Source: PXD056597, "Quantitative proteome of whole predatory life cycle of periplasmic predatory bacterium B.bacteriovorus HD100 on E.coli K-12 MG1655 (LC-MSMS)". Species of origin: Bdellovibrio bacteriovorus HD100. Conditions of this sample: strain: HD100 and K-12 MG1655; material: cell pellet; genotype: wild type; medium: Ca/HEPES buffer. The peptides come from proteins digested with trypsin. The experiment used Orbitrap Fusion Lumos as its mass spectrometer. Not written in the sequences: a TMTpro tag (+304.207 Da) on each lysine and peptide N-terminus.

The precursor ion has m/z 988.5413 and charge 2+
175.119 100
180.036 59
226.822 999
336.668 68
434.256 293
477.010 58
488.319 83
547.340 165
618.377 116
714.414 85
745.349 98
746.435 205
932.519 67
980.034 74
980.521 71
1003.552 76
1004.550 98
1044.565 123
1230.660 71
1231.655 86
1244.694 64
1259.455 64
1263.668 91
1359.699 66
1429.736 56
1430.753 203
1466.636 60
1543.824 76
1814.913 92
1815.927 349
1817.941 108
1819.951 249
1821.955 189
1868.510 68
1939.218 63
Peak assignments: b1 = 434.256, b4 = 746.435, b2 = 547.340, y10 = 1044.565, b3 = 618.377, y1 = 175.119, y11 13C = 1231.655, y6 = 714.414, y4 = 488.319, b6 = 1003.552, precursor-NH3++ = 980.034, y11 = 1230.660, b5 = 932.519, y13 = 1429.736
Ranked matches: {"EIAQWAGTTPETVIR": "99%"}
Modified residues: only the fixed ones; Calculated mass: 1975.0699 Da; Precursor error: -1.0 ppm; Matched intensity: 33%; Bonds covered: 9 of 14; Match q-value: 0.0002; Protein: Transcriptional regulatory protein (Bd2590, Q6MK24); Position in protein: 185-199; Residues the ladder does not order: G7-T9, P10-E11, T12-I14